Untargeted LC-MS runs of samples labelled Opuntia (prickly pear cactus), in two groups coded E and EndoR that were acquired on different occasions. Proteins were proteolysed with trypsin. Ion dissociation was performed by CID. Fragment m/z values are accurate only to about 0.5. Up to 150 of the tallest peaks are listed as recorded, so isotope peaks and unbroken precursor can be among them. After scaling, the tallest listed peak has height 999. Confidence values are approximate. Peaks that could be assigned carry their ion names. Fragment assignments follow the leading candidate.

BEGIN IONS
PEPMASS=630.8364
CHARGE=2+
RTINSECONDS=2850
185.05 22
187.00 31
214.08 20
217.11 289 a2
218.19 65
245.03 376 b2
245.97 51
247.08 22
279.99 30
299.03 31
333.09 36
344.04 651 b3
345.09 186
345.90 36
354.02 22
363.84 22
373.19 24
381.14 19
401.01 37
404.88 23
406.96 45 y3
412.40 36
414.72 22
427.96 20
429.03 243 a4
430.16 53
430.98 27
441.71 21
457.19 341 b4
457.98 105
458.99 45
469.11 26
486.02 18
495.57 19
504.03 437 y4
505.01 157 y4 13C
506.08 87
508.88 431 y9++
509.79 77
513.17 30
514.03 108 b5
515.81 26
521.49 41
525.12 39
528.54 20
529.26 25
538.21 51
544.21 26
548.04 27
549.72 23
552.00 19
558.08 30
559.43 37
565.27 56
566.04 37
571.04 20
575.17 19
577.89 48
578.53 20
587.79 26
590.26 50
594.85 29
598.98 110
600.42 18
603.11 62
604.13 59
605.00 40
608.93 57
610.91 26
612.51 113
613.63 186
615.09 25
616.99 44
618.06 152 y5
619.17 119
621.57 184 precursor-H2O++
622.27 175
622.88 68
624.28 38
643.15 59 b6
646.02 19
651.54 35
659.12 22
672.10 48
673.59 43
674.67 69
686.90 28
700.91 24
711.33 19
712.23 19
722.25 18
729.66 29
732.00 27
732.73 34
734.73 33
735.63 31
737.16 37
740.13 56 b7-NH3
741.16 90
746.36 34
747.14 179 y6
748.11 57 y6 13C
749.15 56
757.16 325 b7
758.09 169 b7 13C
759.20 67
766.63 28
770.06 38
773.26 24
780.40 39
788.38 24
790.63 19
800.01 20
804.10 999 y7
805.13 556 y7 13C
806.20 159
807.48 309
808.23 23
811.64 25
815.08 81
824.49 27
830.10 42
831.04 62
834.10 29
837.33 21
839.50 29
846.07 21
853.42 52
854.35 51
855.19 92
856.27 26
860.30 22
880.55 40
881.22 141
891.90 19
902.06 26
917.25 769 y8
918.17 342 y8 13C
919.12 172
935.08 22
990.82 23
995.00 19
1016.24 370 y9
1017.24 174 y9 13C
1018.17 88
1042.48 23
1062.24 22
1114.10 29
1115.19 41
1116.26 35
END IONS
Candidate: MLVIGENPPYK (confidence 0.99)
Mods: none; Calculated monoisotopic mass: 1259.6584 Da; Mass error: -0.1 ppm; Bonds covered: 7 of 10; Observed mass: 1259.658 Da; Order taken from the database: M1-L2, P9-K11